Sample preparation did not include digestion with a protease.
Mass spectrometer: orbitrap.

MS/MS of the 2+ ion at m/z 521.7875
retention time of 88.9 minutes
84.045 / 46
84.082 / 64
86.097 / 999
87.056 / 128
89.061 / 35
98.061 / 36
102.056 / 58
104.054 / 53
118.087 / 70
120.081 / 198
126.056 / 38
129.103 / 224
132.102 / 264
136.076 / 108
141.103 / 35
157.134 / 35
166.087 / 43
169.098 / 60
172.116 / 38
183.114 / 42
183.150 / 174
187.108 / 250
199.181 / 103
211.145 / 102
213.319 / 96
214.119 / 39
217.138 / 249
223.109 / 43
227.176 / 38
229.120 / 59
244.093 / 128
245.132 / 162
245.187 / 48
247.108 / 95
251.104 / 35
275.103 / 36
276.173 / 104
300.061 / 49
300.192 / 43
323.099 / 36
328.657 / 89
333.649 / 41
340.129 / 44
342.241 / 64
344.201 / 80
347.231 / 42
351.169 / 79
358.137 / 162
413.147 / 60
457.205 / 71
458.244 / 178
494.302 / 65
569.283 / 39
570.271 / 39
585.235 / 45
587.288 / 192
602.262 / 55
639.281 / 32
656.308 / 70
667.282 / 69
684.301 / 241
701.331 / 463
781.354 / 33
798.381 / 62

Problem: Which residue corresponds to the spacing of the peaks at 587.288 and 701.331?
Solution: The two peaks differ by 114.043; this matches asparagine (N), residue mass 114.043.

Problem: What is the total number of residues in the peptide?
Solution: Its length is 9 residues.

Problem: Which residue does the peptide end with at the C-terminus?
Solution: The residue is leucine or isoleucine (L/I).

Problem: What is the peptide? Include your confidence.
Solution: MLVNENPLL - 95%

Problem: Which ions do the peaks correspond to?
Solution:
mz,ion
86.097,L/I immonium
701.331,b6
132.102,y1
217.138,a2
684.301,b6-NH3
587.288,b5
458.244,b4
183.150,int. PL-CO
358.137,int. NEN
245.132,b2
244.093,int. NE
87.056,N immonium
211.145,int. PL
344.201,b3
457.205,int. VNEN
342.241,y3
798.381,b7
102.056,E immonium
104.054,M immonium
245.187,y2
84.045,E-H2O immonium
340.129,int. NEN-H2O
214.119,int. VN
227.176,y2-H2O
781.354,b7-NH3